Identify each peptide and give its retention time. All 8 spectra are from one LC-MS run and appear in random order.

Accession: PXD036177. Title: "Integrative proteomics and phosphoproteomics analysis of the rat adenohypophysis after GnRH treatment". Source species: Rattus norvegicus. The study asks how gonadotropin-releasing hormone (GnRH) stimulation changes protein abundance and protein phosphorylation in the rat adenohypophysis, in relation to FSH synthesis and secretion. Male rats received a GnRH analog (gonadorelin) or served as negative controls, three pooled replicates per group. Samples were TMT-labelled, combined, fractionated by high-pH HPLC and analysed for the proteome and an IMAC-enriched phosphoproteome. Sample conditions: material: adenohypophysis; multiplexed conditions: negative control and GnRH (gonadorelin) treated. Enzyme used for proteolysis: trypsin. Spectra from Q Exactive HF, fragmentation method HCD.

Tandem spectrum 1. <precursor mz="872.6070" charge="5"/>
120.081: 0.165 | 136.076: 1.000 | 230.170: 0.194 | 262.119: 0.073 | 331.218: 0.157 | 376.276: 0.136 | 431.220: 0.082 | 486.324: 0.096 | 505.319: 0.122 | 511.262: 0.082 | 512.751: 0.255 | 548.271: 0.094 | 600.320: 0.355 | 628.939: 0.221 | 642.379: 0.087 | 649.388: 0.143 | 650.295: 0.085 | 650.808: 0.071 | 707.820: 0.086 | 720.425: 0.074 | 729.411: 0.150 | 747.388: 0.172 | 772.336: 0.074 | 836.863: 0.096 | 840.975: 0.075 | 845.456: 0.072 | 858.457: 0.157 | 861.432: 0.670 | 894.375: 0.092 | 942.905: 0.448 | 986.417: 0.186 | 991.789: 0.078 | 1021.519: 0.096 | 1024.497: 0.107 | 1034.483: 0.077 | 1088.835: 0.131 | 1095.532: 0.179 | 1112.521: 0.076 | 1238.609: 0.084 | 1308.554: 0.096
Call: [TMT6plex]-TPGDFNYAYQK[TMT6plex]PESTTESPDEEDYDYESHEK[TMT6plex] - 99%
Ion assignments:
120.081: 0.165 = immonium F | 136.076: 1.000 = immonium Y | 230.170: 0.194 = whole tag | 262.119: 0.073 = int(FN) | 331.218: 0.157 = b1 | 376.276: 0.136 = y1 | 431.220: 0.082 = n/a | 486.324: 0.096 = int(QK[TMT6plex]) | 505.319: 0.122 = y2 | 511.262: 0.082 = y6^2 | 512.751: 0.255 = n/a | 548.271: 0.094 = n/a | 600.320: 0.355 = b4 | 628.939: 0.221 = y13^3 | 642.379: 0.087 = y3 | 649.388: 0.143 = int(YQK[TMT6plex]) | 650.295: 0.085 = n/a | 650.808: 0.071 = n/a | 707.820: 0.086 = y9^2 | 720.425: 0.074 = int(AYQK[TMT6plex]) | 729.411: 0.150 = y4 | 747.388: 0.172 = b5 | 772.336: 0.074 = y10^2 | 836.863: 0.096 = y11^2 | 840.975: 0.075 = n/a | 845.456: 0.072 = n/a | 858.457: 0.157 = y5 | 861.432: 0.670 = b6 | 894.375: 0.092 = y12^2 | 942.905: 0.448 = y13^2 | 986.417: 0.186 = y14^2 | 991.789: 0.078 = y21^3 | 1021.519: 0.096 = y6 | 1024.497: 0.107 = b7 | 1034.483: 0.077 = y22^3 | 1088.835: 0.131 = y23^3 | 1095.532: 0.179 = b8 | 1112.521: 0.076 = y24^3 | 1238.609: 0.084 = n/a | 1308.554: 0.096 = y20^2
Eluted at 36.4 min

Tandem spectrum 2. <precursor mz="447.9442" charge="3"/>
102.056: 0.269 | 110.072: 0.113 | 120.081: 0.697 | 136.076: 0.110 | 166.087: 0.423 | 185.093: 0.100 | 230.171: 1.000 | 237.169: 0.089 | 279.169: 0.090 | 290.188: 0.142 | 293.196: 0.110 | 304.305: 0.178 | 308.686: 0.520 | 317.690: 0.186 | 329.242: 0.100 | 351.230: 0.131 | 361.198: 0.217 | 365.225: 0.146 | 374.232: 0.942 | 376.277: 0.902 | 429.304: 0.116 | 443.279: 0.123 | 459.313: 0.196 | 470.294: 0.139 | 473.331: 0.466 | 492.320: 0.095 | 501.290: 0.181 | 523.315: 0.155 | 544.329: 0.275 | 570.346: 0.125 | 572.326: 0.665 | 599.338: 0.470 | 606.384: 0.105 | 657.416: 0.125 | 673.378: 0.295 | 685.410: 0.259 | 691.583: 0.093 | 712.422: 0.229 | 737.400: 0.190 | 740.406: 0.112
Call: [TMT6plex]-AEAALPSPK[TMT6plex] - 99%
Ion assignments:
102.056: 0.269 = immonium E | 110.072: 0.113 = n/a | 120.081: 0.697 = n/a | 136.076: 0.110 = n/a | 166.087: 0.423 = n/a | 185.093: 0.100 = n/a | 230.171: 1.000 = whole tag | 237.169: 0.089 = y2^2 | 279.169: 0.090 = n/a | 290.188: 0.142 = n/a | 293.196: 0.110 = n/a | 304.305: 0.178 = n/a | 308.686: 0.520 = n/a | 317.690: 0.186 = n/a | 329.242: 0.100 = n/a | 351.230: 0.131 = n/a | 361.198: 0.217 = n/a | 365.225: 0.146 = n/a | 374.232: 0.942 = n/a | 376.277: 0.902 = y1 | 429.304: 0.116 = n/a | 443.279: 0.123 = n/a | 459.313: 0.196 = n/a | 470.294: 0.139 = n/a | 473.331: 0.466 = y2 | 492.320: 0.095 = n/a | 501.290: 0.181 = b3 | 523.315: 0.155 = n/a | 544.329: 0.275 = a4 | 570.346: 0.125 = n/a | 572.326: 0.665 = b4 | 599.338: 0.470 = n/a | 606.384: 0.105 = n/a | 657.416: 0.125 = y4 | 673.378: 0.295 = n/a | 685.410: 0.259 = b5 | 691.583: 0.093 = n/a | 712.422: 0.229 = n/a | 737.400: 0.190 = n/a | 740.406: 0.112 = n/a
Eluted at 29.1 min

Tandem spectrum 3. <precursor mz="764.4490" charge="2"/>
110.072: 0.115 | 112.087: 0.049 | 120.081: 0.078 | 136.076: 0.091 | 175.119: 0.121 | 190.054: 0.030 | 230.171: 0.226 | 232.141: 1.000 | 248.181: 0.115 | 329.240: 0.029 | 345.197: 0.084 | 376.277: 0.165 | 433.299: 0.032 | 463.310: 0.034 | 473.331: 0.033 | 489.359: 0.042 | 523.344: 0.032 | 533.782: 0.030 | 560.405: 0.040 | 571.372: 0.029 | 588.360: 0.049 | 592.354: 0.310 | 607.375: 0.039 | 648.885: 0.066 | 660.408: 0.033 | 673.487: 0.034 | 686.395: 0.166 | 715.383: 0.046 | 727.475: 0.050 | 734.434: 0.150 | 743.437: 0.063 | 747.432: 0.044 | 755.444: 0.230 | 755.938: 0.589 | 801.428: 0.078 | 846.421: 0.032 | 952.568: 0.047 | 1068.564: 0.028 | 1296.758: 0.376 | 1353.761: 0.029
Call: [TMT6plex]-DILRPILMDGR - 95%
Ion assignments:
110.072: 0.115 = n/a | 112.087: 0.049 = immonium R-17 | 120.081: 0.078 = n/a | 136.076: 0.091 = n/a | 175.119: 0.121 = y1 | 190.054: 0.030 = n/a | 230.171: 0.226 = whole tag | 232.141: 1.000 = y2 | 248.181: 0.115 = n/a | 329.240: 0.029 = n/a | 345.197: 0.084 = b1 | 376.277: 0.165 = n/a | 433.299: 0.032 = n/a | 463.310: 0.034 = n/a | 473.331: 0.033 = n/a | 489.359: 0.042 = n/a | 523.344: 0.032 = n/a | 533.782: 0.030 = n/a | 560.405: 0.040 = n/a | 571.372: 0.029 = b3 | 588.360: 0.049 = n/a | 592.354: 0.310 = y10^2 | 607.375: 0.039 = n/a | 648.885: 0.066 = b9^2 | 660.408: 0.033 = n/a | 673.487: 0.034 = n/a | 686.395: 0.166 = n/a | 715.383: 0.046 = n/a | 727.475: 0.050 = b4 | 734.434: 0.150 = n/a | 743.437: 0.063 = n/a | 747.432: 0.044 = n/a | 755.444: 0.230 = parent-18^2 | 755.938: 0.589 = parent-17^2 | 801.428: 0.078 = y7 | 846.421: 0.032 = n/a | 952.568: 0.047 = n/a | 1068.564: 0.028 = n/a | 1296.758: 0.376 = b9 | 1353.761: 0.029 = b10
Eluted at 44.9 min

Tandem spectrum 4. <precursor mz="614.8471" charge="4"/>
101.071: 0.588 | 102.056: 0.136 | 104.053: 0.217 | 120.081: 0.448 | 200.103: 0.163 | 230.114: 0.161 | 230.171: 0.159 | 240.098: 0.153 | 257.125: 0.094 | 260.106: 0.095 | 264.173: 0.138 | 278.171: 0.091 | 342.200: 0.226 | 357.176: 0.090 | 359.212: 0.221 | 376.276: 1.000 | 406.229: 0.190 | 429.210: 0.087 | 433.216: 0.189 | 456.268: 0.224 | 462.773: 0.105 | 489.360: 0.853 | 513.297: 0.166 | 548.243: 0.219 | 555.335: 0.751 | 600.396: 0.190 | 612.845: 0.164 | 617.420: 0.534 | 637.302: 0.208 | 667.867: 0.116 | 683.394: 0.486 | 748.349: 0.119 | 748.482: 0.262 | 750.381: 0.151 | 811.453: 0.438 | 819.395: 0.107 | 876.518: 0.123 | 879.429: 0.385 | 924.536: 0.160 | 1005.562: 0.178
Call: [TMT6plex]-EPVQQLTQAQVEQMQLK[TMT6plex] - 99%
Ion assignments:
101.071: 0.588 = immonium Q | 102.056: 0.136 = immonium E | 104.053: 0.217 = immonium M | 120.081: 0.448 = n/a | 200.103: 0.163 = int(QA) | 230.114: 0.161 = int(TQ) | 230.171: 0.159 = whole tag | 240.098: 0.153 = n/a | 257.125: 0.094 = int(QQ) | 260.106: 0.095 = int(QM) | 264.173: 0.138 = n/a | 278.171: 0.091 = n/a | 342.200: 0.226 = n/a | 357.176: 0.090 = int(QVE) | 359.212: 0.221 = b1 | 376.276: 1.000 = y1 | 406.229: 0.190 = n/a | 429.210: 0.087 = int(TQAQ) | 433.216: 0.189 = n/a | 456.268: 0.224 = b2 | 462.773: 0.105 = n/a | 489.360: 0.853 = y2 | 513.297: 0.166 = n/a | 548.243: 0.219 = n/a | 555.335: 0.751 = b3 | 600.396: 0.190 = y3-17 | 612.845: 0.164 = n/a | 617.420: 0.534 = y3 | 637.302: 0.208 = n/a | 667.867: 0.116 = n/a | 683.394: 0.486 = b4 | 748.349: 0.119 = n/a | 748.482: 0.262 = n/a | 750.381: 0.151 = n/a | 811.453: 0.438 = b5 | 819.395: 0.107 = n/a | 876.518: 0.123 = y5 | 879.429: 0.385 = n/a | 924.536: 0.160 = b6 | 1005.562: 0.178 = y6
Probably co-isolated: [TMT6plex]-EDYIEFASLDGSNR, 3+, precursor 615.64. Ions: y4 433.216, y5 548.243, b3 637.302, y8 819.395, b5 879.429
Eluted at 44.9 min

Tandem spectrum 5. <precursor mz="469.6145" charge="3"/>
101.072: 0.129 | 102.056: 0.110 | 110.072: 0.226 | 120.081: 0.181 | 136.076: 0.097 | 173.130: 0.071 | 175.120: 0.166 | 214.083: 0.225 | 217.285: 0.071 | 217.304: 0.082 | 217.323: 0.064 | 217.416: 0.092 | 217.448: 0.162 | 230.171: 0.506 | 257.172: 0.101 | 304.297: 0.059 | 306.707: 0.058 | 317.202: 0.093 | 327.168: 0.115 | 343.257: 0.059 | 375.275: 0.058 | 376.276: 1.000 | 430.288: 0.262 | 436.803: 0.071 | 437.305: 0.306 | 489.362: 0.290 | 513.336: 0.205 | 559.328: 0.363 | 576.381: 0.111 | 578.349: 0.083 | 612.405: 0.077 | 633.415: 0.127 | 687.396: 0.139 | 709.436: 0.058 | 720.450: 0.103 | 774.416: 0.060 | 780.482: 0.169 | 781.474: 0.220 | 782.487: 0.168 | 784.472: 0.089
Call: [TMT6plex]-SLEQSGSLK[TMT6plex] - 99%
Ion assignments:
101.072: 0.129 = immonium Q | 102.056: 0.110 = immonium E | 110.072: 0.226 = n/a | 120.081: 0.181 = n/a | 136.076: 0.097 = n/a | 173.130: 0.071 = n/a | 175.120: 0.166 = n/a | 214.083: 0.225 = n/a | 217.285: 0.071 = n/a | 217.304: 0.082 = n/a | 217.323: 0.064 = n/a | 217.416: 0.092 = n/a | 217.448: 0.162 = n/a | 230.171: 0.506 = whole tag | 257.172: 0.101 = n/a | 304.297: 0.059 = n/a | 306.707: 0.058 = n/a | 317.202: 0.093 = b1 | 327.168: 0.115 = n/a | 343.257: 0.059 = n/a | 375.275: 0.058 = n/a | 376.276: 1.000 = y1 | 430.288: 0.262 = b2 | 436.803: 0.071 = n/a | 437.305: 0.306 = n/a | 489.362: 0.290 = y2 | 513.336: 0.205 = n/a | 559.328: 0.363 = b3 | 576.381: 0.111 = y3 | 578.349: 0.083 = n/a | 612.405: 0.077 = n/a | 633.415: 0.127 = y4 | 687.396: 0.139 = b4 | 709.436: 0.058 = n/a | 720.450: 0.103 = y5 | 774.416: 0.060 = b5 | 780.482: 0.169 = n/a | 781.474: 0.220 = n/a | 782.487: 0.168 = n/a | 784.472: 0.089 = n/a
Eluted at 25.8 min

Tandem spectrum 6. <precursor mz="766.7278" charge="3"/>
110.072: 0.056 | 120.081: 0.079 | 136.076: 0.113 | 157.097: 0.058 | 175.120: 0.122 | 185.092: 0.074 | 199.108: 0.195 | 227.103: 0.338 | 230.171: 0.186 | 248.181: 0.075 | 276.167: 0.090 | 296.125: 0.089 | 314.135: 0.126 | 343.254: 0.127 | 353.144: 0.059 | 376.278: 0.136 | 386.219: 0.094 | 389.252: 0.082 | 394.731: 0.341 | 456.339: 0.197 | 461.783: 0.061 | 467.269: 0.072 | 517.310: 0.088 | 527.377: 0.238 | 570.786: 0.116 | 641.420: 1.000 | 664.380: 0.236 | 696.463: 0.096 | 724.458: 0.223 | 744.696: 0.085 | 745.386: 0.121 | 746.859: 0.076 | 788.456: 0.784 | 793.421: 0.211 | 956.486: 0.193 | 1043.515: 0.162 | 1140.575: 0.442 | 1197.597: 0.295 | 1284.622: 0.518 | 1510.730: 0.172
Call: [TMT6plex]-LIANM[Oxidation]PESGPSYEFQLTR - 99%
Ion assignments:
110.072: 0.056 = n/a | 120.081: 0.079 = immonium F | 136.076: 0.113 = immonium Y | 157.097: 0.058 = int(PS-28) | 175.120: 0.122 = y1 | 185.092: 0.074 = int(PS) | 199.108: 0.195 = int(PE-28) | 227.103: 0.338 = int(PE) | 230.171: 0.186 = whole tag | 248.181: 0.075 = n/a | 276.167: 0.090 = y2 | 296.125: 0.089 = int(PES-18) | 314.135: 0.126 = int(PES) | 343.254: 0.127 = b1 | 353.144: 0.059 = n/a | 376.278: 0.136 = n/a | 386.219: 0.094 = n/a | 389.252: 0.082 = y3 | 394.731: 0.341 = n/a | 456.339: 0.197 = b2 | 461.783: 0.061 = n/a | 467.269: 0.072 = n/a | 517.310: 0.088 = y4 | 527.377: 0.238 = b3 | 570.786: 0.116 = y9^2 | 641.420: 1.000 = b4 | 664.380: 0.236 = y5 | 696.463: 0.096 = n/a | 724.458: 0.223 = b5-64 | 744.696: 0.085 = n/a | 745.386: 0.121 = n/a | 746.859: 0.076 = y13-18^2 | 788.456: 0.784 = b5 | 793.421: 0.211 = y6 | 956.486: 0.193 = y7 | 1043.515: 0.162 = y8 | 1140.575: 0.442 = y9 | 1197.597: 0.295 = y10 | 1284.622: 0.518 = y11 | 1510.730: 0.172 = y13
Eluted at 45.6 min

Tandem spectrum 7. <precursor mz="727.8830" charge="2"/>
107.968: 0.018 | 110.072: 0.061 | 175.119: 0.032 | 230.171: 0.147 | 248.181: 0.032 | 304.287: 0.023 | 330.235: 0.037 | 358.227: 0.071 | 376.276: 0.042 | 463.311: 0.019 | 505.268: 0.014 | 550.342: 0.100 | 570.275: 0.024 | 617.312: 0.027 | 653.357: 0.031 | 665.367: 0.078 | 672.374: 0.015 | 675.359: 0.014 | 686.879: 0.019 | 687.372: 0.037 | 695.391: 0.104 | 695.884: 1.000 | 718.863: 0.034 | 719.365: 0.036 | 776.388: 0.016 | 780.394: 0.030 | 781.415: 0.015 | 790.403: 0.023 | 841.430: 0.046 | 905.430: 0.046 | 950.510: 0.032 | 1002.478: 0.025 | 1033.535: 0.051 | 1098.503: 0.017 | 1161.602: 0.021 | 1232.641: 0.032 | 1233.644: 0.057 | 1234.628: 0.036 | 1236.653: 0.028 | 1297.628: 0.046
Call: [TMT6plex]-QM[Oxidation]GIDDSSK[TMT6plex] - 99%
Ion assignments:
107.968: 0.018 = n/a | 110.072: 0.061 = n/a | 175.119: 0.032 = n/a | 230.171: 0.147 = whole tag | 248.181: 0.032 = n/a | 304.287: 0.023 = n/a | 330.235: 0.037 = a1 | 358.227: 0.071 = b1 | 376.276: 0.042 = y1 | 463.311: 0.019 = y2 | 505.268: 0.014 = b2 | 550.342: 0.100 = y3 | 570.275: 0.024 = n/a | 617.312: 0.027 = n/a | 653.357: 0.031 = n/a | 665.367: 0.078 = y4 | 672.374: 0.015 = n/a | 675.359: 0.014 = b4 | 686.879: 0.019 = n/a | 687.372: 0.037 = n/a | 695.391: 0.104 = n/a | 695.884: 1.000 = parent-64^2 | 718.863: 0.034 = n/a | 719.365: 0.036 = parent-17^2 | 776.388: 0.016 = n/a | 780.394: 0.030 = y5 | 781.415: 0.015 = n/a | 790.403: 0.023 = b5 | 841.430: 0.046 = b6-64 | 905.430: 0.046 = b6 | 950.510: 0.032 = y7 | 1002.478: 0.025 = n/a | 1033.535: 0.051 = y8-64 | 1098.503: 0.017 = n/a | 1161.602: 0.021 = n/a | 1232.641: 0.032 = n/a | 1233.644: 0.057 = n/a | 1234.628: 0.036 = n/a | 1236.653: 0.028 = n/a | 1297.628: 0.046 = n/a
Eluted at 16.9 min

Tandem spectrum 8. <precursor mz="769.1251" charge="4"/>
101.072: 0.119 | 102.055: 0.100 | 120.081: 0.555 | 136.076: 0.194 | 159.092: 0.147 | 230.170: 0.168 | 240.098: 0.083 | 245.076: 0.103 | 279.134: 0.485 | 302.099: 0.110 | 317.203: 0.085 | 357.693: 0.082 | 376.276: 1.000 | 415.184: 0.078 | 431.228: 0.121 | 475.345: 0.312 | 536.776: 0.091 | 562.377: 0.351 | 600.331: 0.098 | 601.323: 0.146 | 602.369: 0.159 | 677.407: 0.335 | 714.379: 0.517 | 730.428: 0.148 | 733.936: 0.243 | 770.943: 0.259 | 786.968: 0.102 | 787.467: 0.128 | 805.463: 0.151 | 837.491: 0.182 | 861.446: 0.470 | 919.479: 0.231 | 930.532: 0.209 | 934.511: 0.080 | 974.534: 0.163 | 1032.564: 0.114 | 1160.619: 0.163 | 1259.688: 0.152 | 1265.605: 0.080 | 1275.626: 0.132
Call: [TMT6plex]-SPWNFLGDELYEQSDEEQDSVK[TMT6plex] - 99%
Ion assignments:
101.072: 0.119 = immonium Q | 102.055: 0.100 = immonium E | 120.081: 0.555 = immonium F | 136.076: 0.194 = immonium Y | 159.092: 0.147 = immonium W | 230.170: 0.168 = whole tag | 240.098: 0.083 = n/a | 245.076: 0.103 = int(DE) | 279.134: 0.485 = n/a | 302.099: 0.110 = int(GDE) | 317.203: 0.085 = b1 | 357.693: 0.082 = n/a | 376.276: 1.000 = y1 | 415.184: 0.078 = int(LGDE) | 431.228: 0.121 = n/a | 475.345: 0.312 = y2 | 536.776: 0.091 = n/a | 562.377: 0.351 = y3 | 600.331: 0.098 = b3 | 601.323: 0.146 = n/a | 602.369: 0.159 = n/a | 677.407: 0.335 = y4 | 714.379: 0.517 = b4 | 730.428: 0.148 = n/a | 733.936: 0.243 = n/a | 770.943: 0.259 = n/a | 786.968: 0.102 = n/a | 787.467: 0.128 = n/a | 805.463: 0.151 = y5 | 837.491: 0.182 = n/a | 861.446: 0.470 = b5 | 919.479: 0.231 = n/a | 930.532: 0.209 = n/a | 934.511: 0.080 = y6 | 974.534: 0.163 = b6 | 1032.564: 0.114 = n/a | 1160.619: 0.163 = n/a | 1259.688: 0.152 = n/a | 1265.605: 0.080 = y9 | 1275.626: 0.132 = b9
Eluted at 50.6 min